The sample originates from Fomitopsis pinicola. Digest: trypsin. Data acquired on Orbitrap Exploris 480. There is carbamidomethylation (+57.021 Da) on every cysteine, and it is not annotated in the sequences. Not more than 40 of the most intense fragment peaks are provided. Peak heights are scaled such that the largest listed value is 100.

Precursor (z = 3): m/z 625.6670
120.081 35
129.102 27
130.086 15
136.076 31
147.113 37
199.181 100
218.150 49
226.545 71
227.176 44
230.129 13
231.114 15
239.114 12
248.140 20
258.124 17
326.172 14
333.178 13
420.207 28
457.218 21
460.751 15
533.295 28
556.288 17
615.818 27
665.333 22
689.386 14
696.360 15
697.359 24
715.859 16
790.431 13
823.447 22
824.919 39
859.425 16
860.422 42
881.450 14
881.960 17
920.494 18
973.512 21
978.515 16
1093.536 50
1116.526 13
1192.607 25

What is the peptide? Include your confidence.
- ILAFTHVDTSTGVLSDAK, confident

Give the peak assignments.
120.081 -> imm(F); 129.102 -> y1-H2O; 130.086 -> y1-NH3; 147.113 -> y1; 199.181 -> a2; 218.150 -> y2; 227.176 -> b2; 239.114 -> internal TH; 333.178 -> y3; 420.207 -> y4; 457.218 -> internal AFTH; 533.295 -> y5; 665.333 -> y13 2+; 689.386 -> y7; 715.859 -> y14 2+; 790.431 -> y8; 824.919 -> y16 2+; 881.450 -> y17 2+; 978.515 -> y10; 1093.536 -> y11; 1192.607 -> y12

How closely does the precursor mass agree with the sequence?
Theory gives m/z 625.6668; the error is then +0.3 ppm.

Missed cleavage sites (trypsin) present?
There are none.

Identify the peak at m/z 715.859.
Assignment for m/z 715.859: y14 2+, i.e. the last 14 residues (THVDTSTGVLSDAK), charge 2+.